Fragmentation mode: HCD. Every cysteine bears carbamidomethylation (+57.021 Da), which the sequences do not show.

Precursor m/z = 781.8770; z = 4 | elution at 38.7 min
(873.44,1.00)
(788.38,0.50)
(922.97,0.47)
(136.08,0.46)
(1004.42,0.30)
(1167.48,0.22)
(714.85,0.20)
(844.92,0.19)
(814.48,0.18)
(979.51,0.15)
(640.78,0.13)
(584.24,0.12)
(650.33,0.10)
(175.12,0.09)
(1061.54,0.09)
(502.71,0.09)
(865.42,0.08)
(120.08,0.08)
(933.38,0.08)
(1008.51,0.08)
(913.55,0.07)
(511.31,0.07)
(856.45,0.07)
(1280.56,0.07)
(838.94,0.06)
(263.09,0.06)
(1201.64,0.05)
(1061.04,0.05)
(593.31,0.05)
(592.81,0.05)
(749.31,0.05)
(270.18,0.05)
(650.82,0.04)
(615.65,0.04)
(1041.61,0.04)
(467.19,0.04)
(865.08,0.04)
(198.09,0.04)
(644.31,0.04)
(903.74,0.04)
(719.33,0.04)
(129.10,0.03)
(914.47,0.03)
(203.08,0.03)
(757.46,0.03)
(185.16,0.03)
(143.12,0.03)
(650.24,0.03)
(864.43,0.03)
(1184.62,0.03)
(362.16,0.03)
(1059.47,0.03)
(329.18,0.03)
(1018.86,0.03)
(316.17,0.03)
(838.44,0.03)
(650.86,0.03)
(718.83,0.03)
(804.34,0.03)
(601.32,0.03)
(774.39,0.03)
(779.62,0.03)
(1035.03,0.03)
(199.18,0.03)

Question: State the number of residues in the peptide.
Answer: A total of 27 residues.

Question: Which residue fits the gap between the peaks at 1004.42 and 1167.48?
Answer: A difference of 163.06 is observed; it matches tyrosine (Y), residue mass 163.06.

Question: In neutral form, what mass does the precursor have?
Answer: M = (m/z − 1.00728) × 4 = 3123.479 Da.

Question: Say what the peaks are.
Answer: immonium F at 120.08, immonium Y at 136.08, y1 at 175.12, b2 at 203.08, int LVG at 270.18, b3 at 316.17, y4 at 511.31, y10++ at 592.81, y10++ isotope at 593.31, y16+++ at 615.65, b6 at 644.31, y11++ at 650.33, y12++ at 714.85, y20+++ at 774.39, y13++ at 788.38, b7 at 804.34, y7-NH3 at 838.44, y14++ at 844.92, y15-H2O++ at 864.43, y15++ at 873.44, y16++ at 922.97, b8 at 933.38, y17++ at 979.51, b9 at 1004.42, y18++ at 1061.04, y18++ isotope at 1061.54, b10 at 1167.48, y10 at 1184.62, b11 at 1280.56

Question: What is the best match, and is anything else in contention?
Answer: MALQEACEAYLVGLFEDTN[+0.9840]LCAIHAKR (very high, 99%)

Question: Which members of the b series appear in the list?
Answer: b2, b3, b6, b7, b8, b9, b10 and b11.

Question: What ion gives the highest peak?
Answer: m/z 873.44 is identified as y15++, representing the last 15 residues (GLFEDTNLCAIHAKR), charge 2+.